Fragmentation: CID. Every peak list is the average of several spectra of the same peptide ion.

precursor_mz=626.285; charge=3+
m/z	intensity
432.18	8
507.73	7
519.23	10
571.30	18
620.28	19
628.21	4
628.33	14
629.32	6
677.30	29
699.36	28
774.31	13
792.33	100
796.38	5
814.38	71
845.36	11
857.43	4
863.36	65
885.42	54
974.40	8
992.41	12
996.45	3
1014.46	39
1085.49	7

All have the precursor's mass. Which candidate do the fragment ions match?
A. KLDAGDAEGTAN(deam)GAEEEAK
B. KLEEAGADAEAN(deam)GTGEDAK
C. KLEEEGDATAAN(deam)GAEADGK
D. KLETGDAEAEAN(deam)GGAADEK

Option B: KLEEAGADAEAN(deam)GTGEDAK.

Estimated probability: 99%
Peaks accounted for:
  519.23 y5
  620.28 y6
  677.30 y7
  792.33 y8
  863.36 y9
  432.18 y9^2
  992.41 y10
  571.30 b5
  628.33 b6
  699.36 b7
  814.38 b8
  885.42 b9
  1014.46 b10
  507.73 b10^2
  1085.49 b11
  774.31 y8-H2O
  845.36 y9-H2O
  974.40 y10-H2O
  796.38 b8-H2O
  996.45 b10-H2O
  857.43 a9
  629.32 b6 isotope